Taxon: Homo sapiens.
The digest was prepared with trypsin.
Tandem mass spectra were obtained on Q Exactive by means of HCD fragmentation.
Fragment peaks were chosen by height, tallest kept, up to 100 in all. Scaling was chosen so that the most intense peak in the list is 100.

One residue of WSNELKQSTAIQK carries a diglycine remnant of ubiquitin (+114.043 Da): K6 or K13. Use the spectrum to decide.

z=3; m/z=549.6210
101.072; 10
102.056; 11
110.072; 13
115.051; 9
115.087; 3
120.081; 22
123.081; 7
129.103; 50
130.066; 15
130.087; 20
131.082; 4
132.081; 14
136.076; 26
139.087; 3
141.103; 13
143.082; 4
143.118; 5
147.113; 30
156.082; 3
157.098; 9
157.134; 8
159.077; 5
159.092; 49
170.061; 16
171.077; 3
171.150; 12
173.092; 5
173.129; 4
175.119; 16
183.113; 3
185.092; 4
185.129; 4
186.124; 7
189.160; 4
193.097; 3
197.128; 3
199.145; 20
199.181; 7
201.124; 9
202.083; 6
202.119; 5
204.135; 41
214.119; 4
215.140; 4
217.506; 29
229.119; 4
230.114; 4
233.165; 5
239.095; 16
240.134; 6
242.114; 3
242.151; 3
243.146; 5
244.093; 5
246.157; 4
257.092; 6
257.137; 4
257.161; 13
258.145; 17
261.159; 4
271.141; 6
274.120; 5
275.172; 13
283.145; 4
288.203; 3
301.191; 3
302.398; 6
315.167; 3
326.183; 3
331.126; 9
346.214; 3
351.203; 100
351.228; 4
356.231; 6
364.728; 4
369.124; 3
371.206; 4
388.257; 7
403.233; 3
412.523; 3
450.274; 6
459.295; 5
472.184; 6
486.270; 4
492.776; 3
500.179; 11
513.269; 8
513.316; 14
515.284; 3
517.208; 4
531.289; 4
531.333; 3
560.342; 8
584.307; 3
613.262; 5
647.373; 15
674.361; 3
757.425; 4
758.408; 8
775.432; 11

ion(s): y(1) at 147.113, y(2) at 275.172 and y(6) at 647.373 | fits: K6 | does not fit: K13. The site is K6, that is, WSNELK[GG]QSTAIQK.

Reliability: almost certain
Labelled peaks: y(1)-H2O at 129.103, imm. W at 159.092, y(1) at 147.113, y(1)-NH3 at 130.087, y(2)-NH3 at 258.145, y(6) at 647.373, y(2)-H2O at 257.161, y(2) at 275.172, b(4)-NH3 at 500.179, y(7) at 775.432, imm. E at 102.056, imm. Q at 101.072, int. SNE at 331.126, y(5) at 560.342, y(7)-NH3 at 758.408, y(3) at 388.257, b(2) at 274.120, y(4) at 459.295, b(5)-NH3 at 613.262, b(4) at 517.208, y(7)-H2O at 757.425